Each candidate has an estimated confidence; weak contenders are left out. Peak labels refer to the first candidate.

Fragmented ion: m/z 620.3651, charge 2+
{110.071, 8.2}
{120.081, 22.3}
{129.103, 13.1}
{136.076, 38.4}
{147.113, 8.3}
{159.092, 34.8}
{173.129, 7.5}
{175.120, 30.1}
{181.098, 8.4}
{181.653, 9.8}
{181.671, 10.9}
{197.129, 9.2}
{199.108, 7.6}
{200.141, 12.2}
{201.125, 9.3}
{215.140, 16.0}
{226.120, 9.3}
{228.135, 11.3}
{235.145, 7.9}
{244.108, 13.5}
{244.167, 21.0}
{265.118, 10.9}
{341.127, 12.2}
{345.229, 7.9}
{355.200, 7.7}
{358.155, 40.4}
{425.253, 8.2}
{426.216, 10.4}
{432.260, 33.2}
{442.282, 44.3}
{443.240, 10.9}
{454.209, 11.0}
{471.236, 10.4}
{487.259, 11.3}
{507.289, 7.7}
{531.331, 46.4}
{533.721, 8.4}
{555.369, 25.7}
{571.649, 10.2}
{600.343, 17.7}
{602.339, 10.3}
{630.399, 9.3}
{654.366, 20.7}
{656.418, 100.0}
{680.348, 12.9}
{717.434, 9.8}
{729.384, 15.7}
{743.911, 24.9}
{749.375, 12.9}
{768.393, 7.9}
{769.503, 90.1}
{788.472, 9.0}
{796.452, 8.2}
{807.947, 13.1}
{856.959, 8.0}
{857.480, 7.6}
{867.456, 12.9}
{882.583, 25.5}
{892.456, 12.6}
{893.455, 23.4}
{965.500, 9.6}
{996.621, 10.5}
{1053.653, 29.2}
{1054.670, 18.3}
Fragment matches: y1 +R at 175.120, y3 +VA at 345.229, y4 +P at 442.282, y5 +L at 555.369, y6 +T at 656.418, y7 +L at 769.503, y8 +L at 882.583, y9 +N at 996.621, y10 +G at 1053.653, b2 +WG at 244.108, b3 +N at 358.155, b4 +L at 471.236, y4-NH3 at 425.253, b3-NH3 at 341.127, b4-NH3 at 454.209, PV internal at 197.129, NL-CO internal at 200.141, LT internal at 215.140, NL internal at 228.135, immonium W at 159.092
Possible sequences:
  WGNLLTLPVAR [very strong]
Chemical formula: C58H94N16O14; Theoretical neutral mass: 1238.7135 Da; Precursor mass error: +1.7 ppm; Share of listed intensity explained: 47%; Bonds covered: 9 of 10; Protein match: UPF0182 protein Rv3193c (Rv3193c, P9WFL3); Measured neutral mass: 1238.716 Da

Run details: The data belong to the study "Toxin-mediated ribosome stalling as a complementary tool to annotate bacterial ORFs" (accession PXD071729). The analysed material came from Mycobacterium tuberculosis H37Rv. Digestion: trypsin. Acquisition was done on Orbitrap Eclipse.